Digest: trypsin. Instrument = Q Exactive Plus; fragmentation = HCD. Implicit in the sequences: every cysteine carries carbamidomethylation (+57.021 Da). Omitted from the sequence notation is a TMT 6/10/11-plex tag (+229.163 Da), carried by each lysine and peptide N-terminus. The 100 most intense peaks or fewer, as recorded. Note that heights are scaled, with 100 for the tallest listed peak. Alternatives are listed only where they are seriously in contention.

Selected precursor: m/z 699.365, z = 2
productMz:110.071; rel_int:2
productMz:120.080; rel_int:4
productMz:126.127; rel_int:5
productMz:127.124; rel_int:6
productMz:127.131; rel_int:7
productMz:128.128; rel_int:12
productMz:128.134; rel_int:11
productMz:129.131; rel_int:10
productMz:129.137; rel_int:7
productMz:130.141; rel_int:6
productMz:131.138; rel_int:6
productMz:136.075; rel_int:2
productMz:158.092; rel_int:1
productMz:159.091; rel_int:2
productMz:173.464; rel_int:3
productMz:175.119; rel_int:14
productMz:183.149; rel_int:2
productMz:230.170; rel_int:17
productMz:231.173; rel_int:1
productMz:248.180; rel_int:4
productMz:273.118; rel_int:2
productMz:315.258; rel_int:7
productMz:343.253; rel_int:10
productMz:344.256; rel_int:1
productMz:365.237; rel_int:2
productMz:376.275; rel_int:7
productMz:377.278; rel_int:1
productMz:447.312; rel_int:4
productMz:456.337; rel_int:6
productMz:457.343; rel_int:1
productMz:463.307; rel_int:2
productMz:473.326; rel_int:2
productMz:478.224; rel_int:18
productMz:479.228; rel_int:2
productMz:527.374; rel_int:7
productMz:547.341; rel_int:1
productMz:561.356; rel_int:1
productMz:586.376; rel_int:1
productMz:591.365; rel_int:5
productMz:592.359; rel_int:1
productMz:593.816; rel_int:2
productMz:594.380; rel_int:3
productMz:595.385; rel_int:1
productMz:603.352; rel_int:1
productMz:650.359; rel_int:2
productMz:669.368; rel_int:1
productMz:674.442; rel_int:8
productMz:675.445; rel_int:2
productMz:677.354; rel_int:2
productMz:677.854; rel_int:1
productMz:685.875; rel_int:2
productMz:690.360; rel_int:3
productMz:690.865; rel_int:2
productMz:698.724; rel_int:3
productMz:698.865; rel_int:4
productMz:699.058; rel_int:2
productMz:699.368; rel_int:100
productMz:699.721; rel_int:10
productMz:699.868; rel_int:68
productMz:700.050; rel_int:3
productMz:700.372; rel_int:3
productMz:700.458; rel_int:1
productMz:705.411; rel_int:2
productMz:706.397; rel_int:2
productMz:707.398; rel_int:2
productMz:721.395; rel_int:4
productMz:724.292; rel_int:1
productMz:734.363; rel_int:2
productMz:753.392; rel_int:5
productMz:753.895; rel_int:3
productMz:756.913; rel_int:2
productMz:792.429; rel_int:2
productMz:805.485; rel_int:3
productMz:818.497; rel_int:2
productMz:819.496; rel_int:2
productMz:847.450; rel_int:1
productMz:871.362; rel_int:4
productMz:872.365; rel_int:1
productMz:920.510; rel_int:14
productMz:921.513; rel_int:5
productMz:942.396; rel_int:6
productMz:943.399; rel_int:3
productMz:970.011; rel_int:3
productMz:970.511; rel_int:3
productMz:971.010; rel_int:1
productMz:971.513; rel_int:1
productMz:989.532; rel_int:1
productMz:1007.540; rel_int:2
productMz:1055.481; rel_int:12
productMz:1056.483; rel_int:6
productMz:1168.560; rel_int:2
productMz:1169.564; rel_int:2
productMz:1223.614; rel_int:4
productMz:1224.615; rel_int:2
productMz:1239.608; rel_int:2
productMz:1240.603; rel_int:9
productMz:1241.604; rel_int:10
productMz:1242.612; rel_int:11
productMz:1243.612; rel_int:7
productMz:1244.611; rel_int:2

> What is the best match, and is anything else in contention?
1) ILAFMDSTDR [0.99]

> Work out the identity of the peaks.
prec^2 at 699.37, prec^2 M+1 at 699.87, y4 at 478.22, intact tag at 230.17, b6 at 920.51, y1 at 175.12, y9 at 1055.48, tag reporter at 128.13, tag reporter at 128.13, tag reporter at 129.13, b1 at 343.25, b4 at 674.44, tag reporter at 127.13, a1 at 315.26, b3 at 527.37, tag reporter at 129.14, tag reporter at 131.14, tag reporter at 130.14, y8 at 942.40, tag reporter at 127.12, b2 at 456.34, y9 M+1 at 1056.48, tag reporter at 126.13, b6 M+1 at 921.51, b9 at 1223.61, y7 at 871.36, imm F at 120.08, y8 M+1 at 943.40, b5 at 805.49, prec-H2O^2 at 690.36, prec^2 M+2 at 700.37, b9 M+1 at 1224.62, y4 M+1 at 479.23, b4 M+1 at 675.45, prec-H2O^2 M+1 at 690.87, b7 at 1007.54, y2-NH3 at 273.12, b7-H2O at 989.53, y1-NH3 at 158.09, y6 at 724.29, b2 M+1 at 457.34, intact tag M+1 at 231.17, y7 M+1 at 872.37, b1 M+1 at 344.26